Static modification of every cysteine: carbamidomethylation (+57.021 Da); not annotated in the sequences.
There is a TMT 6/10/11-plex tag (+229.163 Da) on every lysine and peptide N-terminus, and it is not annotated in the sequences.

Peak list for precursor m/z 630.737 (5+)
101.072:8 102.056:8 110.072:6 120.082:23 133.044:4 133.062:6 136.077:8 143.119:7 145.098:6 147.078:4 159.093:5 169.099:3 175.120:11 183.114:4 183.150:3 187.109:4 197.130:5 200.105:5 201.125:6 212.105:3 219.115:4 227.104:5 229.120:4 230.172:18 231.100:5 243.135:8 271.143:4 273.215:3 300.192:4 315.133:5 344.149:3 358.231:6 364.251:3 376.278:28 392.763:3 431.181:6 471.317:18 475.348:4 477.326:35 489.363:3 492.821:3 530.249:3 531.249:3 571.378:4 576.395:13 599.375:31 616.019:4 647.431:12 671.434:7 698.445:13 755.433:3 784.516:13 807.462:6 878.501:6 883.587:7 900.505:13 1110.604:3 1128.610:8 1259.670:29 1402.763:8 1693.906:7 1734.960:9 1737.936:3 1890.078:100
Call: AGLQVSDLDVIEANEAFAAQACAVTK (fairly high)
Modifications: only the fixed ones
Calculated mass: 3148.6480 Da
Explained intensity: 46%
Protein match: Beta-ketothiolase BktB (bktB, Q0KBP1)
Location: 305-330
Taxon: Cupriavidus necator
Marked peaks:
101.072 8 Imm-Q
102.056 8 Imm-E
110.072 6 unknown
120.082 23 Imm-F
133.044 4 Imm-C(cam)
133.062 6 unknown
136.077 8 unknown
143.119 7 unknown
145.098 6 unknown
147.078 4 unknown
159.093 5 unknown
169.099 3 unknown
175.120 11 unknown
183.114 4 unknown
183.150 3 unknown
187.109 4 unknown
197.130 5 unknown
200.105 5 unknown
201.125 6 unknown
212.105 3 unknown
219.115 4 unknown
227.104 5 unknown
229.120 4 unknown
230.172 18 intact tag
231.100 5 unknown
243.135 8 unknown
271.143 4 internal AAQ
273.215 3 a1
300.192 4 unknown
315.133 5 internal EAN
344.149 3 internal DLD
358.231 6 b2
364.251 3 unknown
376.278 28 y1
392.763 3 unknown
431.181 6 internal SDLD
471.317 18 b3
475.348 4 unknown
477.326 35 y2
489.363 3 unknown
492.821 3 unknown
530.249 3 unknown
531.249 3 unknown
571.378 4 a4
576.395 13 y3
599.375 31 b4
616.019 4 unknown
647.431 12 y4
671.434 7 unknown
698.445 13 b5
755.433 3 unknown
784.516 13 unknown
807.462 6 y5
878.501 6 y6
883.587 7 unknown
900.505 13 b7
1110.604 3 b9-H2O
1128.610 8 b9
1259.670 29 unknown
1402.763 8 unknown
1693.906 7 unknown
1734.960 9 unknown
1737.936 3 unknown
1890.078 100 unknown

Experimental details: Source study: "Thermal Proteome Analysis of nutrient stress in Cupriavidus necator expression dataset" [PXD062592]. In terms of species, the sample is from Cupriavidus necator H16. Sample conditions: strain: H16; material: cells. Digestion enzyme: trypsin. MS/MS acquired on Q Exactive. The peak lists were processed by MaxQuant, which moves fragments of known charge to their 1+ m/z.